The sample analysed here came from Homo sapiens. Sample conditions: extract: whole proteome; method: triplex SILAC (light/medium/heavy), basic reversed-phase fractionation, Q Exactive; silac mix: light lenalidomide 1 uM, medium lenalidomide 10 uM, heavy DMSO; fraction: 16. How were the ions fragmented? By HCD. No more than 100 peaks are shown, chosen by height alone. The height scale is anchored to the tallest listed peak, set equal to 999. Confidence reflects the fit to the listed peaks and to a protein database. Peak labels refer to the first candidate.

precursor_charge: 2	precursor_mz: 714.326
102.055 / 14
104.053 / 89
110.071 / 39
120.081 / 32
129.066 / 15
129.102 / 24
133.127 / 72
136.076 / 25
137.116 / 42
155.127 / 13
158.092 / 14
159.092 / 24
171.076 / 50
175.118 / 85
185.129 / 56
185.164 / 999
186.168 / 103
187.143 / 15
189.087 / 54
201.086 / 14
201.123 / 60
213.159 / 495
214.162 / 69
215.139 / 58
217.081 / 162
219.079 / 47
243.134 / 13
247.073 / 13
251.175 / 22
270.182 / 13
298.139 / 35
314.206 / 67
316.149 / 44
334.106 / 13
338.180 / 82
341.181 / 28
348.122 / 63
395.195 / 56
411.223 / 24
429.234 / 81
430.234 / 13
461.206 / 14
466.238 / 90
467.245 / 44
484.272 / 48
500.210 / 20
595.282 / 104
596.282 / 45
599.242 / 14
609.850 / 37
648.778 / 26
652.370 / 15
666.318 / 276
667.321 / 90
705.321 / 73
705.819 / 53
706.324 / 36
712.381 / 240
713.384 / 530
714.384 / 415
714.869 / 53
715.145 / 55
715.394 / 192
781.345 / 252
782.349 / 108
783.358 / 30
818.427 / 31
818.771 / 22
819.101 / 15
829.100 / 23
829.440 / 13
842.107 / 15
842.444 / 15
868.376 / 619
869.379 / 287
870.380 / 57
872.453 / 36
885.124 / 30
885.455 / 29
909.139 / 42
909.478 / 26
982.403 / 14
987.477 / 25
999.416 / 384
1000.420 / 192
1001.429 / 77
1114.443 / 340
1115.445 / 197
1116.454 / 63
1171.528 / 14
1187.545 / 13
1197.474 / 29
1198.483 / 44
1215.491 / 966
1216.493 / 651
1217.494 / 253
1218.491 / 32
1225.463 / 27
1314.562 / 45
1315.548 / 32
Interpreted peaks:
mz,ion
175.118,y_1
338.180,y_2
466.238,y_3
595.282,y_4
666.318,y_5
781.345,y_6
868.376,y_7
999.416,y_8
500.210,y_8^2
1114.443,y_9
1215.491,y_10
1314.562,y_11
213.159,b_2
314.206,b_3
429.234,b_4
158.092,y_1-17
1197.474,y_10-18
599.242,y_10-18^2
648.778,y_11-18^2
411.223,b_4-18
185.164,a_2
705.321,prec-18^2
189.087,int TD-28
201.086,int AE
201.123,int VT
217.081,int TD
219.079,int MS
247.073,int DM
298.139,int VTD-18
316.149,int VTD
334.106,int DMS
348.122,int TDM
102.055,imm. E
104.053,imm. M
136.076,imm. Y
186.168,a_2+i
214.162,b_2+i
430.234,b_4+i
467.245,y_3+i
596.282,y_4+i
667.321,y_5+i
705.819,prec-18^2+i
706.324,prec-18^2+2i
782.349,y_6+i
783.358,y_6+2i
869.379,y_7+i
870.380,y_7+2i
1000.420,y_8+i
1001.429,y_8+2i
1115.445,y_9+i
1116.454,y_9+2i
1216.493,y_10+i
1217.494,y_10+2i
1218.491,y_10+3i
Match: LVTDMSDAEQYR
Match confidence: 99%
Other possibilities: n/a
Formula: C59H94N16O23S
Calculated mass: 1426.6398 Da
Share of listed intensity explained: 75%
Observed mass: 1426.637 Da
Order taken from the database: none